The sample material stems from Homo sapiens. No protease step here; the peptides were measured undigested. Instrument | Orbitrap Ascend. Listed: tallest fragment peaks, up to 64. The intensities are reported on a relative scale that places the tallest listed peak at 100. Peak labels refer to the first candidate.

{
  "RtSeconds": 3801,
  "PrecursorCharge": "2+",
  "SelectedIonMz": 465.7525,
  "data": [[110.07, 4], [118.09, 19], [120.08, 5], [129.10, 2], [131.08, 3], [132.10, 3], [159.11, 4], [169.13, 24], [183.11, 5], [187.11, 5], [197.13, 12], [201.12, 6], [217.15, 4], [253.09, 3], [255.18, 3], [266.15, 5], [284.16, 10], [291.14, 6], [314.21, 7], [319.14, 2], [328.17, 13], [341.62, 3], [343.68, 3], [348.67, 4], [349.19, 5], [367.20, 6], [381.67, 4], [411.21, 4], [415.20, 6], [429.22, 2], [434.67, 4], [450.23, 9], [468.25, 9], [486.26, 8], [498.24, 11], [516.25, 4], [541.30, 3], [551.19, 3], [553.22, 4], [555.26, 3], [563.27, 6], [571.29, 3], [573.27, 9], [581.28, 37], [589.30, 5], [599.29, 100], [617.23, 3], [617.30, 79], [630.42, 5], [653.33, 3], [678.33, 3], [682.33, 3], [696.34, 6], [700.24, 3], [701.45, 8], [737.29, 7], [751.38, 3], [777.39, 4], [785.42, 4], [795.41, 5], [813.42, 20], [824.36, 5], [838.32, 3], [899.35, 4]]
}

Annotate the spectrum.
118.09  y1 +V
217.15  y2 +V
314.21  y3 +P
328.17  b3 +MPV
415.20  b4 +S
516.25  b5 +T
617.30  b6 +T
813.42  b8 +PV
498.24  b5-H2O
599.29  b6-H2O
696.34  b7-H2O
795.41  b8-H2O
589.30  a6
785.42  a8
159.11  internal VS-CO
169.13  internal PV-CO
187.11  internal VS
197.13  internal PV
266.15  internal PVS-H2O
284.16  internal PVS
486.26  internal PVSTT

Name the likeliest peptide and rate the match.
MPVSTTPVV (98%)

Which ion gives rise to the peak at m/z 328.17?
m/z 328.17 is identified as b3, representing the first 3 residues (MPV), charge 1+.